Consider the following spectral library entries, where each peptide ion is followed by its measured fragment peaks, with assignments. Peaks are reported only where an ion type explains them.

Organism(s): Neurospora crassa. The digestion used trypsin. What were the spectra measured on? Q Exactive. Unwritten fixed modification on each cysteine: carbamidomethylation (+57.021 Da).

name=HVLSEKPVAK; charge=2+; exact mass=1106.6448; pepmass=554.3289
# Ion m/z | rel_int % | annotation
209.1400 | 100 | a2
110.0720 | 97 | immonium H
237.1350 | 67 | b2
414.2710 | 52 | y4
129.1020 | 43 | y1-H2O
871.5250 | 35 | y8
332.2080 | 25 | b3-H2O
218.1500 | 23 | y2
169.1330 | 13 | internal-PV-CO
542.3670 | 10 | y5
970.5860 | 9 | y9
758.4420 | 9 | y7
147.1130 | 9 | y1
197.1290 | 8 | internal-PV
268.1660 | 7 | internal-PVA
130.0870 | 7 | y1-NH3
200.1400 | 6 | y2-H2O
350.2200 | 6 | b3
396.2590 | 5 | y4-H2O
654.3770 | 5 | y6-NH3
694.3830 | 4 | b6
102.0550 | 4 | immonium E
Posterior probability: 99%

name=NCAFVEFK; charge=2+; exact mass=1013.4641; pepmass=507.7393
# Ion m/z | rel_int % | annotation
294.1810 | 100 | y2
120.0810 | 90 | immonium F
129.1020 | 72 | y1-H2O
147.1130 | 60 | y1
405.2130 | 58 | y3-H2O
669.3590 | 51 | y5
423.2230 | 39 | y3
275.0800 | 39 | b2
130.0860 | 39 | y1-NH3
522.2930 | 37 | y4
219.1130 | 35 | internal-AF
229.1170 | 27 | internal-VE
740.3940 | 27 | y6
219.1480 | 24 | internal-FV-CO
133.0430 | 21 | immonium C(cam)
376.1890 | 20 | internal-FVE
247.1440 | 19 | internal-FV
379.1430 | 17 | internal-CAF
191.1170 | 16 | internal-AF-CO
318.1800 | 16 | internal-AFV
258.0530 | 15 | b2-NH3
346.1160 | 14 | b3
276.1690 | 13 | y2-H2O
447.2230 | 10 | internal-AFVE
201.1230 | 10 | internal-VE-CO
Posterior probability: 99%

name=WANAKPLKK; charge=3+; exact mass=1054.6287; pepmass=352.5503
# Ion m/z | rel_int % | annotation
129.1020 | 100 | y1-H2O
159.0910 | 27 | immonium W
485.3440 | 19 | y4
130.0870 | 16 | y1-NH3
147.1130 | 16 | y1
339.2390 | 12 | internal-KPL
275.2080 | 9 | y2
257.1970 | 4 | y2-H2O
243.1760 | 4 | y4++
388.2910 | 3 | y3
467.3360 | 3 | y4-H2O
355.1400 | 2 | b3-NH3
258.1240 | 2 | b2
Posterior probability: 99%

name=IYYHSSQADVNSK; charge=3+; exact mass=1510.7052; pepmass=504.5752
# Ion m/z | rel_int % | annotation
110.0720 | 100 | immonium H
136.0760 | 95 | immonium Y
129.1020 | 72 | y1-H2O
301.1290 | 53 | internal-YH
234.1450 | 35 | y2
147.1130 | 31 | y1
249.1600 | 30 | a2
935.4440 | 28 | y9
348.1880 | 28 | y3
447.2550 | 28 | y4
464.1920 | 27 | internal-YYH
225.0990 | 22 | internal-HS
536.7530 | 18 | y10++
130.0870 | 17 | y1-NH3
848.4080 | 17 | y8
273.1340 | 16 | y5-NH3++
101.0710 | 15 | immonium Q
562.2850 | 14 | y5
331.1620 | 14 | y3-NH3
633.3270 | 12 | y6
528.2500 | 11 | y10-NH3++
527.7530 | 10 | y10-H2O++
918.4230 | 9 | y9-NH3
551.2240 | 8 | internal-YYHS
216.1340 | 5 | y2-H2O
Posterior probability: 99%